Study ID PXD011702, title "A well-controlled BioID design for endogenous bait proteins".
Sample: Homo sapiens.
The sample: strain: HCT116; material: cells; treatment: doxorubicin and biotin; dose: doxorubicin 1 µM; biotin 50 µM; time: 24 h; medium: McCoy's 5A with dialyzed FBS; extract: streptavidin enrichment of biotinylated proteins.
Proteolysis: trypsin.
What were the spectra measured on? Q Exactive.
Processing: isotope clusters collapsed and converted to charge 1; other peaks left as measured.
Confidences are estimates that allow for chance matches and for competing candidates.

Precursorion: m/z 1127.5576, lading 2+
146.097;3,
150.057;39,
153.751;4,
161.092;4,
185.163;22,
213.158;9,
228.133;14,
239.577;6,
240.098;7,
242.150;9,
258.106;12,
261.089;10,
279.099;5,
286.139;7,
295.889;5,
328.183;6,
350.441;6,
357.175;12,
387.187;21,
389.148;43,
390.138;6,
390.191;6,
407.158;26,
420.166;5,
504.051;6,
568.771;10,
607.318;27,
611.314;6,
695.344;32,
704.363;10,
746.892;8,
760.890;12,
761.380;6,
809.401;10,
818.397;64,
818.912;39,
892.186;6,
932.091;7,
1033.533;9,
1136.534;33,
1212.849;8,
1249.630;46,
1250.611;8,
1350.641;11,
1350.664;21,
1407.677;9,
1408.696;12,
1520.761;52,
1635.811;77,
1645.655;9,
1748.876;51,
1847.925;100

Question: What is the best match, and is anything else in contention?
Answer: LQVEHPVTECITGLDLVQEM (very high)

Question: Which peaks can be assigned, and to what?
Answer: 1847.93 [b17], 1635.81 [b15], 818.40 [b15++], 1520.76 [b14], 1748.88 [b16], 1249.63 [b11], 389.15 [y3-H2O], 150.06 [y1], 1136.53 [b10], 695.34 [b13-H2O++], 607.32 [b5], 407.16 [y3], 185.16 [int(LV-CO)], 387.19 [int(TGLD)], 1350.66 [b12], 228.13 [int(QV)], 258.11 [int(QE)], 357.18 [int(QVE)], 760.89 [b14++], 1350.64 [y12], 704.36 [b6], 568.77 [b10++], 261.09 [y2-H2O], 809.40 [b15-H2O++], 242.15 [b2], 213.16 [int(LV)], 1407.68 [b13], 1033.53 [b9], 286.14 [int(GLD)], 240.10 [int(QE-H2O)], 390.14 [y3-NH3], 328.18 [int(DLV)], 279.10 [y2]

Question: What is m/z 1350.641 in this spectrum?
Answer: The identity of the m/z 1350.641 peak is y12: the last 12 residues (ECITGLDLVQEM), charge 1+.